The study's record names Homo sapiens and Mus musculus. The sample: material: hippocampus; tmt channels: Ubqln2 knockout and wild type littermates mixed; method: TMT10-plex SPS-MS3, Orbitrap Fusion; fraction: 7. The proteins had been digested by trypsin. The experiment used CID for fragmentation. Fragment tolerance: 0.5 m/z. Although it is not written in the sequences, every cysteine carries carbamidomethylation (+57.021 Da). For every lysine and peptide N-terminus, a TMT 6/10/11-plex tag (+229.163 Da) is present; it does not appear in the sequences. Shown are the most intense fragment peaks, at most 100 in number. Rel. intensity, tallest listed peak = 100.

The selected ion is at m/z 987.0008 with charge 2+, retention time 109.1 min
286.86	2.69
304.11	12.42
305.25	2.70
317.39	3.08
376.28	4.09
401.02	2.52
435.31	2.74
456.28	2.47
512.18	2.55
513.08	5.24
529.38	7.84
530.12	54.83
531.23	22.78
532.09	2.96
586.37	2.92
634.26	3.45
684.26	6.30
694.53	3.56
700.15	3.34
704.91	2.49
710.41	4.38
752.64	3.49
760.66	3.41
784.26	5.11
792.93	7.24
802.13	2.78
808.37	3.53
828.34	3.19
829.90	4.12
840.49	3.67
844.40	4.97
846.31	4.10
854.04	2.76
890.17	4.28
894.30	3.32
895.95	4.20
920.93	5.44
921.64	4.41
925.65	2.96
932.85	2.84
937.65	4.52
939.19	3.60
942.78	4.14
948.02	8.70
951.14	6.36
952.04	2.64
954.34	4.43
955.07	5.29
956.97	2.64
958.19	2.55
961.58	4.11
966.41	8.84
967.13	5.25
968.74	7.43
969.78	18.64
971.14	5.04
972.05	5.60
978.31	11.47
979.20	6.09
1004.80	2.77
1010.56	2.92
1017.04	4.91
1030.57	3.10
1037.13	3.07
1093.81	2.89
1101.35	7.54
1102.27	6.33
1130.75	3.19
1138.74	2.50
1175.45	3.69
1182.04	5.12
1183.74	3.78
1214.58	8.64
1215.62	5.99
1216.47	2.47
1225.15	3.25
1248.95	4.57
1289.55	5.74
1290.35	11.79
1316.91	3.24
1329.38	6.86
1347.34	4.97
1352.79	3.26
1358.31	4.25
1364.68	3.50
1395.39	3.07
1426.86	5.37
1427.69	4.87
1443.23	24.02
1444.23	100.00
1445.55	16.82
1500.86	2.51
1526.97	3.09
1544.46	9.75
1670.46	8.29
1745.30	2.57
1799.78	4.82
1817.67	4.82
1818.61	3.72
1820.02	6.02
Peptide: SIVSNNWALGGDPEER - 95%
Calculated monoisotopic mass: 1971.9853 Da
Error: +0.9 ppm
Intensity explained: 35%
Backbone bonds with an ion: 6 of 15
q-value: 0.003
Protein: Protein transport protein Sec16A (Sec16a, E9QAT4)
Measured neutral mass: 1971.987 Da
Stretches of unproven order: S1-V3, S4-N6, A8-L9, G10-D12, P13-E14, E15-R16
Fragment matches: 304.11 y2, 513.08 y4-NH3, 529.38 b3, 530.12 y4, 531.23 y4 iso1, 684.26 y6-H2O, 844.40 b6, 1030.57 b7, 1214.58 b9, 1215.62 b9 iso1, 1444.23 y13